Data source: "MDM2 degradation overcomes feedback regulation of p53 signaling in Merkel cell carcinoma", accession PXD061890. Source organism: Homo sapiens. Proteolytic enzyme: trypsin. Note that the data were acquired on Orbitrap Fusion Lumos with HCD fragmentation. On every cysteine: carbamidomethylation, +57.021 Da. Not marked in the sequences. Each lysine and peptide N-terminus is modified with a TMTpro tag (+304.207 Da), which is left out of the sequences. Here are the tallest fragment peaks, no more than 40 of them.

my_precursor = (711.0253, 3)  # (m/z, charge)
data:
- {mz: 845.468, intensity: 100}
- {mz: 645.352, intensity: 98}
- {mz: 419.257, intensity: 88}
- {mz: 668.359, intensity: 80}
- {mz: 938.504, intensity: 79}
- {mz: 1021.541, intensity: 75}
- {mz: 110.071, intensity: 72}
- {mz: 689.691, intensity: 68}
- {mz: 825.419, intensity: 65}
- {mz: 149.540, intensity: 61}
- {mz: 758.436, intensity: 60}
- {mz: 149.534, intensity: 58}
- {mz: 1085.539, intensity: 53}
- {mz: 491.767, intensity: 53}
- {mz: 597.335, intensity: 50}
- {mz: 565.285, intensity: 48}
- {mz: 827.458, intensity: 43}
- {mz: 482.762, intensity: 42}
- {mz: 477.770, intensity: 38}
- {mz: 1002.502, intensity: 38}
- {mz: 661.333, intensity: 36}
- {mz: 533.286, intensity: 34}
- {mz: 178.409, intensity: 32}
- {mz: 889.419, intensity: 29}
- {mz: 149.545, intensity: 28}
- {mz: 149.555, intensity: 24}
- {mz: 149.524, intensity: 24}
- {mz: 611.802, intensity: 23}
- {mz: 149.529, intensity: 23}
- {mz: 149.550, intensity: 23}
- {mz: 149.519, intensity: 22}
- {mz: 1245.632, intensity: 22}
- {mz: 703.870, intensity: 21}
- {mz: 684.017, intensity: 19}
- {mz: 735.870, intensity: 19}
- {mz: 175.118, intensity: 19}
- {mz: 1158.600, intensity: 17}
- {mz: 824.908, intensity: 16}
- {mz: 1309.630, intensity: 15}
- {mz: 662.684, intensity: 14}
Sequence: NPEISHM[+15.9949]LNNPELM[+15.9949]R (99%)
PTMs: oxidation on M7 and oxidation on M14; Molecular formula: C83[13C]7H148N24[15N]2O29S2; Calculated mass: 2130.0522 Da; Bond coverage: 9 of 14; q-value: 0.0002; Source protein: Ubiquilin-4 (UBQLN4, Q9NRR5); Species: Homo sapiens; Precursor neutral mass: 2130.054 Da
Peak assignments:
m/z 175.118: y1
m/z 661.333: y5
m/z 889.419: y7
m/z 1002.502: y8
m/z 419.257: b1
m/z 645.352: b3
m/z 758.436: b4
m/z 845.468: b5
m/z 491.767: b6(2+)
m/z 565.285: b7(2+)
m/z 735.870: b10(2+)
m/z 597.335: y5-CH4SO
m/z 825.419: y7-CH4SO
m/z 938.504: y8-CH4SO
m/z 1085.539: y9-CH4SO
m/z 1309.630: y11-CH4SO
m/z 827.458: b5-H2O
m/z 482.762: b6-H2O(2+)
m/z 689.691: prec-CH4SO(3+)
m/z 110.071: imm(H)